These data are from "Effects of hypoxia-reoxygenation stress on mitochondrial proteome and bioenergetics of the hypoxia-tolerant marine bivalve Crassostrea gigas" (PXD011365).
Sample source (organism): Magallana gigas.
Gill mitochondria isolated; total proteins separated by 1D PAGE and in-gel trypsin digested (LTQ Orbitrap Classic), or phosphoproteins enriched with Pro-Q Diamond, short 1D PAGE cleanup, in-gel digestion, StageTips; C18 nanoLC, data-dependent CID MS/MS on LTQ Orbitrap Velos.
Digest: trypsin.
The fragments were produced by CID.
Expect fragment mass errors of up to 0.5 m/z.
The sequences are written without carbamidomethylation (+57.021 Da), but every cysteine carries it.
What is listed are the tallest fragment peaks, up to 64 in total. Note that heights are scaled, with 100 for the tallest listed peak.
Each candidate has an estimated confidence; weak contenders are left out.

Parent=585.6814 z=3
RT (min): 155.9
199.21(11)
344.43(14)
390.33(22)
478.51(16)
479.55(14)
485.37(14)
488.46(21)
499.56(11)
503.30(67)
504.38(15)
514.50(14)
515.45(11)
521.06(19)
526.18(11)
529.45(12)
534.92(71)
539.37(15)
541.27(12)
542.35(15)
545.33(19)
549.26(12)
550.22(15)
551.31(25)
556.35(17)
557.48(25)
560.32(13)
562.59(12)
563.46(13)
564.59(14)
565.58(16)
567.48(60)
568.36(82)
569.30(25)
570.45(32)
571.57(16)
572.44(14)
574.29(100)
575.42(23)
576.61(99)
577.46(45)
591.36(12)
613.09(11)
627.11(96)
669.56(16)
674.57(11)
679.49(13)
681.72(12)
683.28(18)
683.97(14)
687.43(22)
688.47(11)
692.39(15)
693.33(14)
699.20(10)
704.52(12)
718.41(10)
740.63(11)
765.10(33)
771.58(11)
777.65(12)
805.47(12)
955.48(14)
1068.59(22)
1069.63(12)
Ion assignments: 199.21 (a2) | 344.43 (y6++) | 390.33 (y3) | 478.51 (b8++) | 503.30 (y4) | 504.38 (y4 isotope) | 534.92 (b9++) | 556.35 (y5-H2O) | 574.29 (y5) | 575.42 (y5 isotope) | 591.36 (b10++) | 627.11 (b11++) | 674.57 (b12-H2O++) | 679.49 (b6) | 687.43 (y6) | 688.47 (y6 isotope) | 740.63 (b13++) | 765.10 (y13++) | 955.48 (b8) | 1068.59 (b9) | 1069.63 (b9 isotope)
Proposed peptide: LLAPHFLYLIAINTR
Chance of being right: 0.99
Mods: none; Elemental formula: C85H135N21O19; Error: -1.1 ppm; Intensity explained: 41%